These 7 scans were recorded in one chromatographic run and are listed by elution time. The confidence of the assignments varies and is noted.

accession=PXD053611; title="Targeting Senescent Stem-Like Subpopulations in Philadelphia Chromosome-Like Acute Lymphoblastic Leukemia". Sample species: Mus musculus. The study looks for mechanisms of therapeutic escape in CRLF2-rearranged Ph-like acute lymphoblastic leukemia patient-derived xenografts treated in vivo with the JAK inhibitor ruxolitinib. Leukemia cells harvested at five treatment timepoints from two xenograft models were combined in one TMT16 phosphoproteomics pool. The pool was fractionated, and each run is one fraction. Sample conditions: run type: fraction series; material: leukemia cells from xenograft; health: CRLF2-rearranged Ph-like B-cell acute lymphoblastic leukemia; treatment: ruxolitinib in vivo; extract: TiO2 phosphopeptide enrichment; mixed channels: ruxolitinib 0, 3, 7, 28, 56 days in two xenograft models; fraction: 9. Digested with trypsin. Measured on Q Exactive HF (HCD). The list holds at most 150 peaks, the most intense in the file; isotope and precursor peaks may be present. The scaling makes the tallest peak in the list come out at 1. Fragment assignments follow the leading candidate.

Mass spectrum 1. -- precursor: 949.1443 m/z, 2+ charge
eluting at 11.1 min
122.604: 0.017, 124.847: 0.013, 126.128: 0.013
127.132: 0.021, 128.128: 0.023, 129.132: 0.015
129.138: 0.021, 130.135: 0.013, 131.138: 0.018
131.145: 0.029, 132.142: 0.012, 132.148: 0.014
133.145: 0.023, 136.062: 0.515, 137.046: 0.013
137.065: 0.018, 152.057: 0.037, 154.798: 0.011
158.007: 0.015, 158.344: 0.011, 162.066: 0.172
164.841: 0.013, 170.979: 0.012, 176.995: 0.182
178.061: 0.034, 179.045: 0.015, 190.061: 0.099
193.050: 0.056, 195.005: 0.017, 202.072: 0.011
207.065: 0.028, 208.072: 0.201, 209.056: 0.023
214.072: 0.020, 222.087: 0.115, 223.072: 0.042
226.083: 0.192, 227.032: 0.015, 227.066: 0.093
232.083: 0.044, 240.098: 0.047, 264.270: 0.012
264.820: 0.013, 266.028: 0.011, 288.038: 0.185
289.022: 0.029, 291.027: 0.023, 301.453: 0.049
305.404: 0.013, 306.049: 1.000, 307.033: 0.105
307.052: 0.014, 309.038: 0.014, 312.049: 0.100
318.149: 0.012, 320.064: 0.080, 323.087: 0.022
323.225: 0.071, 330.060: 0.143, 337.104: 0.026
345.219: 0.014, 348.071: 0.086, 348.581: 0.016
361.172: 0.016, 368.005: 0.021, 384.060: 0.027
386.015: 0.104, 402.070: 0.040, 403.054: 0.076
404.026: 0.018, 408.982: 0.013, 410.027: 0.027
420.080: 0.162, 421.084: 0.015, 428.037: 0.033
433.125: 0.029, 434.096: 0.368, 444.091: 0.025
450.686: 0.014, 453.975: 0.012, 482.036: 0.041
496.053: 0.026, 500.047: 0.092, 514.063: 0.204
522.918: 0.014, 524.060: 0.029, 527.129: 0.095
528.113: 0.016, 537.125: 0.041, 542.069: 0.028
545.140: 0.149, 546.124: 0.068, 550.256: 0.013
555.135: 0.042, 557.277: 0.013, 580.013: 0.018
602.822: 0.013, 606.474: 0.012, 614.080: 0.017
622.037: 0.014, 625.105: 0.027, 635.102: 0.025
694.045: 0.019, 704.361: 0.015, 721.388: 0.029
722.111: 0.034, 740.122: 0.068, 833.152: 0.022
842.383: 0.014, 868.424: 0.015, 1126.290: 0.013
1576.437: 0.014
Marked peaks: nothing assigned
Top hit: unknown

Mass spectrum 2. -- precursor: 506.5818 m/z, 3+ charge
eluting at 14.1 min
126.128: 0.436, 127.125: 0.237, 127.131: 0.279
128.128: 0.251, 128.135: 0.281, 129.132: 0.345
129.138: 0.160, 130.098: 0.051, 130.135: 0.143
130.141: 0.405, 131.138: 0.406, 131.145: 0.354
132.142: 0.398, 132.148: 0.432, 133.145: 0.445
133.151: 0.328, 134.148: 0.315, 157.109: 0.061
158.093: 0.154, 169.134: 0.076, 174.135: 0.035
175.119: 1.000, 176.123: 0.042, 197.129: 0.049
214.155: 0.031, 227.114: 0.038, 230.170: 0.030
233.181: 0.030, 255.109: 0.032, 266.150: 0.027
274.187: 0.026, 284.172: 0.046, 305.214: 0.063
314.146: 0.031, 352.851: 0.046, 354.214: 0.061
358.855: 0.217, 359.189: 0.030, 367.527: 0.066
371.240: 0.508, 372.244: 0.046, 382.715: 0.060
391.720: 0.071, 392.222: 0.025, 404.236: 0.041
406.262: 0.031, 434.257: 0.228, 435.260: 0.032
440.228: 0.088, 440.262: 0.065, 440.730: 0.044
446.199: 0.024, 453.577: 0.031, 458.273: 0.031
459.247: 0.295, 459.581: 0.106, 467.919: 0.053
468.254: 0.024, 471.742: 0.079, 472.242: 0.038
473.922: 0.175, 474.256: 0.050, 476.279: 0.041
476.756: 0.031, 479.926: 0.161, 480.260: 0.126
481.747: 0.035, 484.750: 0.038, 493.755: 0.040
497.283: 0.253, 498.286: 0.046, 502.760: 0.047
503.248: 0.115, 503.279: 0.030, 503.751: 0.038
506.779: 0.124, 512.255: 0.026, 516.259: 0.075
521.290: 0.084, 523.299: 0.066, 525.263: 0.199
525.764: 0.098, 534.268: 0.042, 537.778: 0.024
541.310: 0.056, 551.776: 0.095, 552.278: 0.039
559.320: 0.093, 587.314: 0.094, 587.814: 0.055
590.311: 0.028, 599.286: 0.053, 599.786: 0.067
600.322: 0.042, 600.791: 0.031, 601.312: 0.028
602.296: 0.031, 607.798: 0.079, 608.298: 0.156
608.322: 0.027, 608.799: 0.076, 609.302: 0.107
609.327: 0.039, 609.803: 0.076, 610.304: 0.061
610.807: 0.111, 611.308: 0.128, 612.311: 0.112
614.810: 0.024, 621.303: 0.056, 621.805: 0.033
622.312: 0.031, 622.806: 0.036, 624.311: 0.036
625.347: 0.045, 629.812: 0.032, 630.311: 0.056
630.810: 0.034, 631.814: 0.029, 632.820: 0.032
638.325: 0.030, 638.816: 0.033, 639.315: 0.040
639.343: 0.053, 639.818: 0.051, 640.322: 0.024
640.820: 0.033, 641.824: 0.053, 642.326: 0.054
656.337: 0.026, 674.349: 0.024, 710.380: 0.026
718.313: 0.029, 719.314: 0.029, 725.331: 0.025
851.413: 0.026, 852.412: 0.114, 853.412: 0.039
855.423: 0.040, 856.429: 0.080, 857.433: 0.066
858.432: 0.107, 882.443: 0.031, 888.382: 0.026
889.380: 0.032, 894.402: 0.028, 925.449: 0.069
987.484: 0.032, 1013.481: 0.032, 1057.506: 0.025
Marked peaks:
126.128 → reporter
127.125 → reporter
127.131 → reporter
128.128 → reporter
128.135 → reporter
129.132 → reporter
129.138 → reporter
130.135 → reporter
130.141 → reporter
131.138 → reporter
131.145 → reporter
132.142 → reporter
132.148 → reporter
133.145 → reporter
133.151 → reporter
134.148 → reporter
157.109 → y1-H2O
158.093 → y1-NH3
175.119 → y1
176.123 → y1 isotope
274.187 → y2
305.214 → intact tag
354.214 → y3-NH3
371.240 → y3
372.244 → y3 isotope
382.715 → b4++
406.262 → a1
434.257 → b1
435.260 → b1 isotope
440.228 → b5++
440.262 → y4-H2O
440.730 → b5++ isotope
446.199 → int. SSRD
458.273 → y4
473.922 → p-H3PO4+++
474.256 → p-H3PO4+++ isotope
481.747 → b6-H3PO4++
493.755 → y9-H3PO4++
503.279 → b2-H2O
521.290 → b2
525.263 → b7-H3PO4++
525.764 → b7-H3PO4++ isotope
541.310 → y5-H3PO4
590.311 → b3-H2O
608.322 → b3
656.337 → y6-H3PO4
Top hit: (tmtpro)-ESSRDT(ph)SPVR (0.45); alternatively (tmtpro)-ESSRDTS(ph)PVR (0.30); alternatively (tmtpro)-ESS(ph)RDTSPVR (0.15); alternatively (tmtpro)-ES(ph)SRDTSPVR (0.05)
The peaks do not settle the modification site.
Protein: CLIP-associating protein 2 (Clasp2, Q8BRT1) | Position in protein: 541-550

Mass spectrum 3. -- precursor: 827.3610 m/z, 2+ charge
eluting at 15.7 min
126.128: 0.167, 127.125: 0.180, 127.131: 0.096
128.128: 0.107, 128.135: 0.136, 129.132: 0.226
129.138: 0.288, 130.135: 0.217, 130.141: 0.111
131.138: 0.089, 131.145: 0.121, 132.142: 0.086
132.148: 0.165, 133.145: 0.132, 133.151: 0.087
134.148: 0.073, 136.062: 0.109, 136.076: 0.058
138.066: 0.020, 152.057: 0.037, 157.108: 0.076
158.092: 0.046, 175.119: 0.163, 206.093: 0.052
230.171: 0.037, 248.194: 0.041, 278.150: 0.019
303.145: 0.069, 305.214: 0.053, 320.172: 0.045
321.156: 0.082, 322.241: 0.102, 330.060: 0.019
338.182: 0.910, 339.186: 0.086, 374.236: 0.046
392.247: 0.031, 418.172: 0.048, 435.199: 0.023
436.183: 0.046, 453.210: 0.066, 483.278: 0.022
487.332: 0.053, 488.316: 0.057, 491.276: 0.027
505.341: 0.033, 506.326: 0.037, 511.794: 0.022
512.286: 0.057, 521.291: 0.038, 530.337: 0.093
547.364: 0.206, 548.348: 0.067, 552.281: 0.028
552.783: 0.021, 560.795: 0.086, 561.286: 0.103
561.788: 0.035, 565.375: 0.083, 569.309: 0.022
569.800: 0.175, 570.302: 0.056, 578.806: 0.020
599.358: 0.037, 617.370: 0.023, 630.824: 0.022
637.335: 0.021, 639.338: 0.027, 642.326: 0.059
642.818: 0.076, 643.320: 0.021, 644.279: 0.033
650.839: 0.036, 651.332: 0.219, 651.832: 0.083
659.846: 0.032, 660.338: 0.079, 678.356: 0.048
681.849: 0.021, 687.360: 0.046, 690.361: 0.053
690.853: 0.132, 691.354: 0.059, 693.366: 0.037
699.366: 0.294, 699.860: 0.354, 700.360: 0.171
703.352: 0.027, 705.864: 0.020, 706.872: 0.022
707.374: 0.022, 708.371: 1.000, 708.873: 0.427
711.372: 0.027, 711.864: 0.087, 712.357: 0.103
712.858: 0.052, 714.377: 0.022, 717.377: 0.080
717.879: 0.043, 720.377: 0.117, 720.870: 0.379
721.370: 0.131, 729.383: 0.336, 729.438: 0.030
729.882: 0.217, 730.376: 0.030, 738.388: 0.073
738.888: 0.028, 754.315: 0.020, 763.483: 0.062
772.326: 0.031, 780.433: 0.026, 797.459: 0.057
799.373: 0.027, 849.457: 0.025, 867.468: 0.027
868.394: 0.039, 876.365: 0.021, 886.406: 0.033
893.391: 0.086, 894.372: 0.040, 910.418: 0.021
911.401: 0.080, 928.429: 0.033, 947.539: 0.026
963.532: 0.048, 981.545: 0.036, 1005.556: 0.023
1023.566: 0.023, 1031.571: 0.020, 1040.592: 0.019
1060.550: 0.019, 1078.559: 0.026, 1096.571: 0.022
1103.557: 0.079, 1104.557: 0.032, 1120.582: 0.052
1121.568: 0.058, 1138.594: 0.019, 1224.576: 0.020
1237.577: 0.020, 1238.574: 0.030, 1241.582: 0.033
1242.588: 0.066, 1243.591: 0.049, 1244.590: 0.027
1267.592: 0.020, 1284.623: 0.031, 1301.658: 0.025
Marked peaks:
126.128 → reporter
127.125 → reporter
127.131 → reporter
128.128 → reporter
128.135 → reporter
129.132 → reporter
129.138 → reporter
130.135 → reporter
130.141 → reporter
131.138 → reporter
131.145 → reporter
132.142 → reporter
132.148 → reporter
133.145 → reporter
133.151 → reporter
134.148 → reporter
136.076 → imm(Y)
157.108 → y1-H2O
158.092 → y1-NH3
175.119 → y1
305.214 → intact tag
320.172 → y2-H2O
321.156 → y2-NH3
338.182 → y2
339.186 → y2 isotope
392.247 → b1
435.199 → y3-H2O
436.183 → y3-NH3
453.210 → y3
530.337 → b2-H2O
548.348 → b2
617.370 → b3-H3PO4
780.433 → b4-H3PO4
Top hit: (tmtpro)-SRS(ph)YS(ph)RDYR (0.65); alternatively (tmtpro)-S(ph)RSYS(ph)RDYR (0.25); alternatively (tmtpro)-SRS(ph)Y(ph)SRDYR (0.05)
The peaks do not settle the modification site.
Protein: Transformer-2 protein homolog beta (Tra2b, P62996) | Position in protein: 83-91

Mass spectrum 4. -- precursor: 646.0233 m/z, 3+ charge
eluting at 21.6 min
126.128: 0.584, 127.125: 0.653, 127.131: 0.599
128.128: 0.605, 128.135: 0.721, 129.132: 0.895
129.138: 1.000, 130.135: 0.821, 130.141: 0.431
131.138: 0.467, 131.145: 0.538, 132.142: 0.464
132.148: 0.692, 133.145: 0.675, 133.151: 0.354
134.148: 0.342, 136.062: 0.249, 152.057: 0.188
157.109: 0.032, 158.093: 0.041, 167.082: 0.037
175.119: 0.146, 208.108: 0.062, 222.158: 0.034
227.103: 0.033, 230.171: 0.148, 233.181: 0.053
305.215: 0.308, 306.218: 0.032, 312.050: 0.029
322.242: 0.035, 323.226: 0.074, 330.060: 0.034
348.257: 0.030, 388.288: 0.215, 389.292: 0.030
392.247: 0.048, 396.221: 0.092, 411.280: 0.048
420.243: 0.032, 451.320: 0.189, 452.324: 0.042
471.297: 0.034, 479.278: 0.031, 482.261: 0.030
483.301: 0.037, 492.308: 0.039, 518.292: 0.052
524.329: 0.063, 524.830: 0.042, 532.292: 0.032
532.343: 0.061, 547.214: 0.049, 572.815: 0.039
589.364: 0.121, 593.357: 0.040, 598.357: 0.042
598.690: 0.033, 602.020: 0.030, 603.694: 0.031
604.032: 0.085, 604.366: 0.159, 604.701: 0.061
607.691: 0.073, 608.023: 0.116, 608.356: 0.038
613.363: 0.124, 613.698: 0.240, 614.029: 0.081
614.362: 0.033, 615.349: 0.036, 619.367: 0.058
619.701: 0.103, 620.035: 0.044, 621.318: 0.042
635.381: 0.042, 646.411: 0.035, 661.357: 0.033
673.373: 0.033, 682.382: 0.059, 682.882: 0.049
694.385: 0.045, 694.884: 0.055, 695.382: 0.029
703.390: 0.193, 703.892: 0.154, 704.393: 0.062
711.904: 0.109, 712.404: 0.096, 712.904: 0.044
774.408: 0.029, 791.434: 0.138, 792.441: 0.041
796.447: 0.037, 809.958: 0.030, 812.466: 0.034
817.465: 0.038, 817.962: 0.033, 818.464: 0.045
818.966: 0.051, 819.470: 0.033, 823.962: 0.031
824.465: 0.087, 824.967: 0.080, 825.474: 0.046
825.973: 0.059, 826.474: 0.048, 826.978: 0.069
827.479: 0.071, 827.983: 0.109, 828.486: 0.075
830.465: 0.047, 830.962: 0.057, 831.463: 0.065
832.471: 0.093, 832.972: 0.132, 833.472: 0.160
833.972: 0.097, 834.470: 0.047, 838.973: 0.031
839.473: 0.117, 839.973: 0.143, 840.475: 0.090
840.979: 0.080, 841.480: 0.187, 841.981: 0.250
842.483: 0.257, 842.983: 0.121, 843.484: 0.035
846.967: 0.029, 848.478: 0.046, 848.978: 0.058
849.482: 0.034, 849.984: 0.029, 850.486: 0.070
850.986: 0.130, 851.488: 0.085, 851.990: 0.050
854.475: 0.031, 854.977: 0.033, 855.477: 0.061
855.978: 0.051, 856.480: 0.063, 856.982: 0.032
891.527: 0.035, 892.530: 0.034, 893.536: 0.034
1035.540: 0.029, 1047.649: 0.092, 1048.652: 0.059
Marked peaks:
126.128 → reporter
127.125 → reporter
127.131 → reporter
128.128 → reporter
128.135 → reporter
129.132 → reporter
129.138 → reporter
130.135 → reporter
130.141 → reporter
131.138 → reporter
131.145 → reporter
132.142 → reporter
132.148 → reporter
133.145 → reporter
133.151 → reporter
134.148 → reporter
305.215 → intact tag
306.218 → intact tag isotope
392.247 → b1
396.221 → b5-H3PO4++
411.280 → y4++
451.320 → y1
452.324 → y1 isotope
479.278 → b2
524.329 → y6++
524.830 → y6++ isotope
613.363 → p-H3PO4+++
613.698 → p-H3PO4+++ isotope
614.029 → p-H3PO4+++ 2nd isotope
614.362 → p-H3PO4+++ 3rd isotope
635.381 → b3
694.385 → b10-H3PO4++
694.884 → b10-H3PO4++ isotope
695.382 → b10-H3PO4++ 2nd isotope
791.434 → b5-H3PO4
792.441 → b5-H3PO4 isotope
1047.649 → y6
1048.652 → y6 isotope
Top hit: (tmtpro)-SSRSS(ph)PELTRK(tmtpro) (0.80); alternatively (tmtpro)-SSRS(ph)SPELTRK(tmtpro) (0.10)
The peaks do not settle the modification site.
Protein: Serine/arginine repetitive matrix protein 2 (Srrm2, Q8BTI8) | Position in protein: 1646-1656

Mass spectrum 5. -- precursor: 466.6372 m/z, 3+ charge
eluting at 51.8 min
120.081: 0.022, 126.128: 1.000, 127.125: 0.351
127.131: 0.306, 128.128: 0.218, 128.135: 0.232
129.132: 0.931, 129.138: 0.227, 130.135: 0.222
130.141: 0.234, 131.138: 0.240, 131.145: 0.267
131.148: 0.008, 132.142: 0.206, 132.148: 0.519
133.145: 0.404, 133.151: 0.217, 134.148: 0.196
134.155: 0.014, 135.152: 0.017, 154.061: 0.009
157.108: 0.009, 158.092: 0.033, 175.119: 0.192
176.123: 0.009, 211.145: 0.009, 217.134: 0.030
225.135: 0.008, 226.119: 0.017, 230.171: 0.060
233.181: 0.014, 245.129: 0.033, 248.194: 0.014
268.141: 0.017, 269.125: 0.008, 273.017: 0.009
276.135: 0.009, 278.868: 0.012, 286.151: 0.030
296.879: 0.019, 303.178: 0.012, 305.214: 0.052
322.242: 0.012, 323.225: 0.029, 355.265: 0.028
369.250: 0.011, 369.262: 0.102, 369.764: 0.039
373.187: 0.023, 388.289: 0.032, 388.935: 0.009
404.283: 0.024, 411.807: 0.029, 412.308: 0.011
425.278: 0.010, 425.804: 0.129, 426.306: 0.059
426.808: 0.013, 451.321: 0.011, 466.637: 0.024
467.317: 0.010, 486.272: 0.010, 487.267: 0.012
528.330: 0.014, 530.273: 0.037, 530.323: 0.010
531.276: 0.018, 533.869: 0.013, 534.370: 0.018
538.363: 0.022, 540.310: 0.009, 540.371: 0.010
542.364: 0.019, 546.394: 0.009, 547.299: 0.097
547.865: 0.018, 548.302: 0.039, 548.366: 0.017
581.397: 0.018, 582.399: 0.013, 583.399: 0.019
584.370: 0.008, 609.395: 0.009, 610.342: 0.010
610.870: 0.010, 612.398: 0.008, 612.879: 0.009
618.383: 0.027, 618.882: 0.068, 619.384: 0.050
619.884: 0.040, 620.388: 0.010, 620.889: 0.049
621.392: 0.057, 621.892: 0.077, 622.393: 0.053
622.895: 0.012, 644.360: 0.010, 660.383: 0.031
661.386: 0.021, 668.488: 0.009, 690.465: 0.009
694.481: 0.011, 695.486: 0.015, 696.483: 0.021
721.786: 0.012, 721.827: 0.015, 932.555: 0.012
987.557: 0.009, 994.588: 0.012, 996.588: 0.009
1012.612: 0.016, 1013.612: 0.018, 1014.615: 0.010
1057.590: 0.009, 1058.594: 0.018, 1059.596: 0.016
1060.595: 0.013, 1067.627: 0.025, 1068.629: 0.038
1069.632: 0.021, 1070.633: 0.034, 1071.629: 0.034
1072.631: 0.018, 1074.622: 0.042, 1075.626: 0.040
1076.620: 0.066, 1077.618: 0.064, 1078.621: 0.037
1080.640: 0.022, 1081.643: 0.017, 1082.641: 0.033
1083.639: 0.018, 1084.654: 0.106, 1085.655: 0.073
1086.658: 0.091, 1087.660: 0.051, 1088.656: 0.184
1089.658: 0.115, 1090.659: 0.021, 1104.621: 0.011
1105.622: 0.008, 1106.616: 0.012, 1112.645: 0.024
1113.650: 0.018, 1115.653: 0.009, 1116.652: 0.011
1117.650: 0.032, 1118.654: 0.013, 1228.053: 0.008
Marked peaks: nothing assigned
Top hit: no reliable match

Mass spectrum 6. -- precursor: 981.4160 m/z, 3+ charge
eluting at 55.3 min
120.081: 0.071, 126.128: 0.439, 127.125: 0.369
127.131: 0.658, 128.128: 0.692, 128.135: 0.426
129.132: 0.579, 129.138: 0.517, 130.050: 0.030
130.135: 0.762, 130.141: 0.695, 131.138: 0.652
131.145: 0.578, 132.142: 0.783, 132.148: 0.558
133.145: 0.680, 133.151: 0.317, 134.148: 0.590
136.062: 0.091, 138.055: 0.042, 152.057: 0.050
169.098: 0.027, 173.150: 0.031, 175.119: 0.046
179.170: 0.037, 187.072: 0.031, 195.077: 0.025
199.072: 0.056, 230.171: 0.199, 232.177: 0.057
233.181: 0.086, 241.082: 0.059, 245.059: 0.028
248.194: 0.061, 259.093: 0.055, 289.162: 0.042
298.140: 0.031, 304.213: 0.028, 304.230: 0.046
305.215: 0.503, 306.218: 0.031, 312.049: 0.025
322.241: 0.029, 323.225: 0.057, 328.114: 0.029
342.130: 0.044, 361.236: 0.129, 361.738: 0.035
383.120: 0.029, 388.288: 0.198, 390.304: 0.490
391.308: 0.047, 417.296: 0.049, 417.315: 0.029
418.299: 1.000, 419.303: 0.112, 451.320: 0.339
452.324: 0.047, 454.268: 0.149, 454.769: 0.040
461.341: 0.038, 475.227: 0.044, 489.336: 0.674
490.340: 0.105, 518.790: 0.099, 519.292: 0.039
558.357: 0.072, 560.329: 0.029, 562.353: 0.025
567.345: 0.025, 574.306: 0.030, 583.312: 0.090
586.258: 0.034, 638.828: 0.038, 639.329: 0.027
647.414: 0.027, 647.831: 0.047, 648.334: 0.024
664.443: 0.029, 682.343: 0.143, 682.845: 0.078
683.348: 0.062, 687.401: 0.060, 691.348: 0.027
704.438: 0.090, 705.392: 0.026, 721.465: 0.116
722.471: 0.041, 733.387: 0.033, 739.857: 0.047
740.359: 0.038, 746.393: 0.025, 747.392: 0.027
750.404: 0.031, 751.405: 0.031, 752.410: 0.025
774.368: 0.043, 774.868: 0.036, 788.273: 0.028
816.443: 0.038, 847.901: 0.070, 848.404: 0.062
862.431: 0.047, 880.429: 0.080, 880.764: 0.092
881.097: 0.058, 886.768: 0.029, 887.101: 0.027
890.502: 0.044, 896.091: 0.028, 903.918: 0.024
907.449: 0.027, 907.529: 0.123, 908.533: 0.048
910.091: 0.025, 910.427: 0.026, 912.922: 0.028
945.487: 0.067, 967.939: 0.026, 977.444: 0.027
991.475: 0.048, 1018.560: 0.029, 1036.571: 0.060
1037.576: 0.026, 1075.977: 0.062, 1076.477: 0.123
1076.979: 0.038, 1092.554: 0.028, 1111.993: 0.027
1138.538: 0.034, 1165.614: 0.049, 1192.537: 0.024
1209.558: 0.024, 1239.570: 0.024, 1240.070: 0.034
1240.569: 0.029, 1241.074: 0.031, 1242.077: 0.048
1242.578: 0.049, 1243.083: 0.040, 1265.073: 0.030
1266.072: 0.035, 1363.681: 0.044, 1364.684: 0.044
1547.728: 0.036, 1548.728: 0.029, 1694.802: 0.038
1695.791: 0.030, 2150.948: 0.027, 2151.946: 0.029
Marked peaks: nothing assigned
Top hit: unassigned

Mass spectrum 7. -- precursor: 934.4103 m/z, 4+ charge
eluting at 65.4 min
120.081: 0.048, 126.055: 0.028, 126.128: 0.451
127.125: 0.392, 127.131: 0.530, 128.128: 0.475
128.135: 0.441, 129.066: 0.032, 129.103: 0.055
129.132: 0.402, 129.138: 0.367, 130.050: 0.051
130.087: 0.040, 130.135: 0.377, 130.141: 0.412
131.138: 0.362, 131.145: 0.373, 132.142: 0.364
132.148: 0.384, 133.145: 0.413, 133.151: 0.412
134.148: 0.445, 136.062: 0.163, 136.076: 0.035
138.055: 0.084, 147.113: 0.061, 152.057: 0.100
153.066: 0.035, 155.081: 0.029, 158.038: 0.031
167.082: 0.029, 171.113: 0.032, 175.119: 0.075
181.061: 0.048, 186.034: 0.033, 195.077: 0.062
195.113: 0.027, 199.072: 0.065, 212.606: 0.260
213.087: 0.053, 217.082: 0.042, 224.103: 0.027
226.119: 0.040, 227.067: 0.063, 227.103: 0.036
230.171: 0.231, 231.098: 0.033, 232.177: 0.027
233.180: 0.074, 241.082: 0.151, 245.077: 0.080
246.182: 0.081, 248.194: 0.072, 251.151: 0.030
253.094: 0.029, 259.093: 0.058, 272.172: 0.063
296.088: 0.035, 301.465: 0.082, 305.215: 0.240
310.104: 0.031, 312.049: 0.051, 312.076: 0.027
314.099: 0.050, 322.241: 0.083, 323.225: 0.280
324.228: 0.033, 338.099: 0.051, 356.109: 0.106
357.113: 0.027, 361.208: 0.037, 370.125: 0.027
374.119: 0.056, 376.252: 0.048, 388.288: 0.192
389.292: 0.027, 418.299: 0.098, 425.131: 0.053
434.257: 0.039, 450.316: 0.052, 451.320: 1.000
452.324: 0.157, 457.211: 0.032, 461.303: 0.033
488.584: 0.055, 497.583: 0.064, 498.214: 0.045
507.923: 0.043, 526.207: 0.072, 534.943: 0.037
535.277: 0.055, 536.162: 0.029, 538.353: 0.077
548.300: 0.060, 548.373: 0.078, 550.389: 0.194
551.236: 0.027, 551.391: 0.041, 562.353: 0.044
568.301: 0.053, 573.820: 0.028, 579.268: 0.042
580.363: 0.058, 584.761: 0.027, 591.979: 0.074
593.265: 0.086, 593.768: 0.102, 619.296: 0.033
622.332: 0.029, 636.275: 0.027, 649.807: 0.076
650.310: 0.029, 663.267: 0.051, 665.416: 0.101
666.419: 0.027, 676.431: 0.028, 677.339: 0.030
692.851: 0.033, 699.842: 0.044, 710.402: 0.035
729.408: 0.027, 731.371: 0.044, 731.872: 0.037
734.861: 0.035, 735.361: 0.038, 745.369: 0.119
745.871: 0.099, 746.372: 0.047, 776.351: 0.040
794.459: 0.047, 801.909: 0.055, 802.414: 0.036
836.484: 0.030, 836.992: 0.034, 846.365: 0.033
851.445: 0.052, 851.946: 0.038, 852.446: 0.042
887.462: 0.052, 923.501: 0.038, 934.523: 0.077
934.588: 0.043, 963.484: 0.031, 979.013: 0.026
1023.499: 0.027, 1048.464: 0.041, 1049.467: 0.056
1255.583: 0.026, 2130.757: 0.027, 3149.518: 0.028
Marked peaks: nothing assigned
Top hit: no peptide assigned